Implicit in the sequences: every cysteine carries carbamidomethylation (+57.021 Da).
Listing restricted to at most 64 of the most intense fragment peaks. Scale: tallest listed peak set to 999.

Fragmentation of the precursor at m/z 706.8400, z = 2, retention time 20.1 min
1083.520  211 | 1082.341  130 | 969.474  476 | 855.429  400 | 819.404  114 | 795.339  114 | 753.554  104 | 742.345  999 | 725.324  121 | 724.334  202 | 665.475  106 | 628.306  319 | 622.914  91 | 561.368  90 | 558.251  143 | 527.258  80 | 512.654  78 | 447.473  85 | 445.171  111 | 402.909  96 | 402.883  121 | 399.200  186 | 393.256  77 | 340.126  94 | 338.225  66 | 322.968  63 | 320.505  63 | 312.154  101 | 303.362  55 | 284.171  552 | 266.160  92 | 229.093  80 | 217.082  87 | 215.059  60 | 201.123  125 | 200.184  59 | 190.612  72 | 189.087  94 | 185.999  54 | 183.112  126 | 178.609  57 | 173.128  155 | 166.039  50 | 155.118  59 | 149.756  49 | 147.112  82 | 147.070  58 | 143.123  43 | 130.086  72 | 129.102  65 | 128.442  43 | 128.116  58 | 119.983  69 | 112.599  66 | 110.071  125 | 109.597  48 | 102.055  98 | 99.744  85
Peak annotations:
  147.112 y(1)
  284.171 y(2)
  399.200 y(3)
  527.258 y(4)
  628.306 y(5)
  742.345 y(6)
  855.429 y(7)
  969.474 y(8)
  1083.520 y(9)
  201.123 b(2)
  558.251 b(5)
  129.102 y(1)-H2O
  130.086 y(1)-NH3
  266.160 y(2)-H2O
  724.334 y(6)-H2O
  725.324 y(6)-NH3
  183.112 b(2)-H2O
  312.154 b(3)-H2O
  173.128 a(2)
  189.087 SE-CO internal
  217.082 SE internal
  229.093 NN internal
  102.055 imm. E
  110.071 imm. H
Possible identities:
1. ISENNINTQDHK, probability 99%
Modified residues: none
Mass error: -2.6 ppm
Matched intensity: 66%
Bond coverage: 10 of 11
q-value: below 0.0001
Precursor neutral mass: 1411.665 Da
Stretches of unproven order: I1-S2

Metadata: Origin (species): Schistosoma mansoni. The sample: material: esophageal fragment of adult worm; time: adult, 45 days after mouse infection. Peptides were produced with trypsin as the protease. Data acquired on Q Exactive HF.